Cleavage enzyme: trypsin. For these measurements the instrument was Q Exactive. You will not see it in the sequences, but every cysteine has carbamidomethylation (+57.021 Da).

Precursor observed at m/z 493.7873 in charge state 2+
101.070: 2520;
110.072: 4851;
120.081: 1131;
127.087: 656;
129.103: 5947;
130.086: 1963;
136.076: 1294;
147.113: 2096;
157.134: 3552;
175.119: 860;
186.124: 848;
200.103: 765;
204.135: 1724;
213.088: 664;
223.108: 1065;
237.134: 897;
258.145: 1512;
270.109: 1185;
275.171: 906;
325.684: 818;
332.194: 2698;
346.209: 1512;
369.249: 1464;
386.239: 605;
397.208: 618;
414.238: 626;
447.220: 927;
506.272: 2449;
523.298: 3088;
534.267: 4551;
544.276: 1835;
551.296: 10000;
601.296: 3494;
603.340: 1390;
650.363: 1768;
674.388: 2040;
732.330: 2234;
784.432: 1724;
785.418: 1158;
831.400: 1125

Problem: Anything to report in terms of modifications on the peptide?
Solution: No, nothing to report.

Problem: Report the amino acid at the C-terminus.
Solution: Lysine, i.e. K.

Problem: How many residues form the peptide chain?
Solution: Length: 10 residues.

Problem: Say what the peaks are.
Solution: {"147.11": "y1 +K", "275.17": "y2 +Q", "346.21": "y3 +A", "674.39": "y7", "129.10": "y1-H2O", "130.09": "y1-NH3", "258.15": "y2-NH3", "784.43": "y8-H2O", "785.42": "y8-NH3", "157.13": "a2", "101.07": "imm. Q"}

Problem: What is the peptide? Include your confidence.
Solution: ALQASGLAQK
Reliability: 0.99
Could also be: nothing close

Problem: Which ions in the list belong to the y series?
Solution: y1, y2, y3 and y7.

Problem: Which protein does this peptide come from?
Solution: Polymer-forming cytoskeletal protein (FUT82_15770, A0AAE6IWB0, Treponema phagedenis), residues 128 to 137 (other genes whose proteins hold it: 1).

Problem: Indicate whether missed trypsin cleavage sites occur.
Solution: No missed sites.